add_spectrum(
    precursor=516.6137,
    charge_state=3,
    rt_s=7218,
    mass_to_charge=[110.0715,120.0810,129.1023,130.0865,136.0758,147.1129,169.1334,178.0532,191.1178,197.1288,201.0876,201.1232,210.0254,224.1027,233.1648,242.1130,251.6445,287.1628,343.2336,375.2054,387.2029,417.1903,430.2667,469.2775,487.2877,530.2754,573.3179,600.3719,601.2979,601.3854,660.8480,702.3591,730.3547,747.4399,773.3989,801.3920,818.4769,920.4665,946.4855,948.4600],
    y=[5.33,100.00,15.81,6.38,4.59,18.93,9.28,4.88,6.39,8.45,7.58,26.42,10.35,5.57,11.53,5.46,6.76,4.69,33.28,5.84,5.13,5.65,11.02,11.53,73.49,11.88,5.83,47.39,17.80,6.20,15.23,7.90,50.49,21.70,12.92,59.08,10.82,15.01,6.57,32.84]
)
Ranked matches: {"MREIAEAFLGSPVK": 0.99}
Share of listed intensity explained: 80%
Cleavages seen: 9 of 13
Order not shown by the fragments: M1-E3, A5-E6, P12-V13
Ion assignments: 120.08 (F immonium), 129.10 (y1-H2O), 130.09 (y1-NH3), 147.11 (y1), 169.13 (internal PV-CO), 197.13 (internal PV), 201.09 (internal AE), 224.10 (internal GSP-H2O), 242.11 (internal GSP), 343.23 (y3), 417.19 (b3), 430.27 (y4), 469.28 (y5-H2O), 487.29 (y5), 530.28 (b4), 600.37 (y6), 702.36 (a6), 730.35 (b6), 747.44 (y7), 773.40 (a7), 801.39 (b7), 818.48 (y8), 920.47 (a8), 948.46 (b8)

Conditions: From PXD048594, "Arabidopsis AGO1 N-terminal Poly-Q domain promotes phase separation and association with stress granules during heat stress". The biological material was derived from Arabidopsis thaliana. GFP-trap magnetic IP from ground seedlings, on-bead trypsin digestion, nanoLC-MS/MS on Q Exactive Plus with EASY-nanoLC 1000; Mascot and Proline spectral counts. For digestion, trypsin was used. Note that the instrument was Q Exactive Plus.